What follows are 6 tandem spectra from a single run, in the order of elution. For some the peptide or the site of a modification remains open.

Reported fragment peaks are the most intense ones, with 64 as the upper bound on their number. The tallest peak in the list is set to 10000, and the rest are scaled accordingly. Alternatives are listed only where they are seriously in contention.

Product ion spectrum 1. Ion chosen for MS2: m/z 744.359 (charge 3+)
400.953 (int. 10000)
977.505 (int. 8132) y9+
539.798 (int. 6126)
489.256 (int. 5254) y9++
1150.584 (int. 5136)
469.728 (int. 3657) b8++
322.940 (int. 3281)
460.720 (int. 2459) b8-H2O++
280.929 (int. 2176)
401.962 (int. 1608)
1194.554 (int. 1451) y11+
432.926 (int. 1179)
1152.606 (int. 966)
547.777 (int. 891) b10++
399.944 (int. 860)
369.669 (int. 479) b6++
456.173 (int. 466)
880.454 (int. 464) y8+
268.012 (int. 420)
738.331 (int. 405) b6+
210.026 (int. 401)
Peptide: NSHVYHLSVGC[+57.0215]PSYNQVAAK (85%)
Modified residues: carbamidomethylation on C11

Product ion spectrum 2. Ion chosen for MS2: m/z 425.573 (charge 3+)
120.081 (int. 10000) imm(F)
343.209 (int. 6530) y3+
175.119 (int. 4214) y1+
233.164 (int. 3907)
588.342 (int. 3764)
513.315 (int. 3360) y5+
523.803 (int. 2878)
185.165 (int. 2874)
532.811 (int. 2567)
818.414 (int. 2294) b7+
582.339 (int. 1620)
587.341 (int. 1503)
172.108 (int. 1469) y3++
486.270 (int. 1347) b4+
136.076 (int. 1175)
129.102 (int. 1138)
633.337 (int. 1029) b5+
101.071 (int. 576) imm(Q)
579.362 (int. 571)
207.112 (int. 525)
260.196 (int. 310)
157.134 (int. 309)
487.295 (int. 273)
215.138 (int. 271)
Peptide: ERISFQGLPAR at M+1 (99%)
Modified residues: none
Protein match: Urocanate hydratase (hutU, Q88CZ6)
Protein positions: 399-409
Taxon: Pseudomonas putida

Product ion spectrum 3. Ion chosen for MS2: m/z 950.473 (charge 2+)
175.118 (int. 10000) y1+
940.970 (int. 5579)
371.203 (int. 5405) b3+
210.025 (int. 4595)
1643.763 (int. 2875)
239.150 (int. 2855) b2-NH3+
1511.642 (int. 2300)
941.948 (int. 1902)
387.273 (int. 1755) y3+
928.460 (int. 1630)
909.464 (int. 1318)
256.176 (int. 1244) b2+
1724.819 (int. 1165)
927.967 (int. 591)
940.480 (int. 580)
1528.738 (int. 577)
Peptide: VRDASTTEEIYMDVIR at M+2 (40%); else VRDASTTEEVYMEVIR at M+2 (40%)
More than one sequence is compatible with the scan.

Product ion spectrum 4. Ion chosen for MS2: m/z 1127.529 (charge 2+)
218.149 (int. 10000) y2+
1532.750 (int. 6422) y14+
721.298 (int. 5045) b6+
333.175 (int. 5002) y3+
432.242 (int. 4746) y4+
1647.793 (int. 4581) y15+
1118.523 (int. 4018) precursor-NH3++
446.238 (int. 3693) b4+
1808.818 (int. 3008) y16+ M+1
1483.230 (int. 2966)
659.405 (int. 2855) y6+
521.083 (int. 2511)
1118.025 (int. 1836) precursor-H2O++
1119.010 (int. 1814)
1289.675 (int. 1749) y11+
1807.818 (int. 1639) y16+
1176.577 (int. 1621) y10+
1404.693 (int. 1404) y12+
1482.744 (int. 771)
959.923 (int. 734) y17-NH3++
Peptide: FGLQC[+57.0215]N[+0.9840]GADLSEWDKVVDAK at M+1 (90%)
Modified residues: carbamidomethylation on C5 and deamidation on N6
Protein match: CTP synthase (pyrG, Q88MG1)
Protein positions: 263-282
Taxon: Pseudomonas putida

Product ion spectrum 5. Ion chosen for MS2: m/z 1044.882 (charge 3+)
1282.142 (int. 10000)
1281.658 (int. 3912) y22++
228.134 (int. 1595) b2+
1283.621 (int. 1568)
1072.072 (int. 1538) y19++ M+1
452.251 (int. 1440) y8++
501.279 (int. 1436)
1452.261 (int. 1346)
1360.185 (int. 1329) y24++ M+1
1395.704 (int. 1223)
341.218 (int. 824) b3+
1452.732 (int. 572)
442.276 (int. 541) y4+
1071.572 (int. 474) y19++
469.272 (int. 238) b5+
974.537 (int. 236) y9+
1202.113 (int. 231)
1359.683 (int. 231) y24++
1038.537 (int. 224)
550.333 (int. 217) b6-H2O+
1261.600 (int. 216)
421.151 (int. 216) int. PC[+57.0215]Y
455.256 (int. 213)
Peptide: QVIAGVPC[+57.0215]YPLLSDKAEWQAFSLNPGLR at M+3 (90%)
Modified residues: carbamidomethylation on C8
Protein match: Glycosyltransferase family 2 protein (PP_4939, Q88D88)
Protein positions: 143-170
Taxon: Pseudomonas putida

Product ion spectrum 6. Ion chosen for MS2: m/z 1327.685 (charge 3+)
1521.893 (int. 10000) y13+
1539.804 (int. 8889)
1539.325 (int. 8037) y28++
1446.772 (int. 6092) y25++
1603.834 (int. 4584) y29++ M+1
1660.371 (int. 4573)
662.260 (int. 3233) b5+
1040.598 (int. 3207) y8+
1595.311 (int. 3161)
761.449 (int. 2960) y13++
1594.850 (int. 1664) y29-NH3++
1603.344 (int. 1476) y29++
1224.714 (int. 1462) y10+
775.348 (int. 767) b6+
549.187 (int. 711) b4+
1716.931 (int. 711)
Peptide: MC[+57.0215]EQLLQGGAPGLHFYTLNQAEPSLAIWNNLKLPR at M+1 (45%); else MC[+57.0215]EQLLQ[+0.9840]GGAPGLHFYTLNQAEPSLAIWNNLKLPR (10%)
Deamidation and a 13C precursor both add about 1 Da.

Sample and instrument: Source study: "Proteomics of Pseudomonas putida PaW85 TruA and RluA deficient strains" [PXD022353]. The material is from Pseudomonas putida KT2440. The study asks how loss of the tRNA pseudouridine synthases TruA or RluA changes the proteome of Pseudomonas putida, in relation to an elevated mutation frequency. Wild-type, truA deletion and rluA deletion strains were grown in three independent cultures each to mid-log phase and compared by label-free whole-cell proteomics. The sample: strain: PaW85 (KT2440 isogenic); material: whole cells; genotype: rluA deletion; medium: M9 glucose + casamino acids; time: mid-log phase. Enzyme: trypsin. Instrument used: LTQ Orbitrap XL.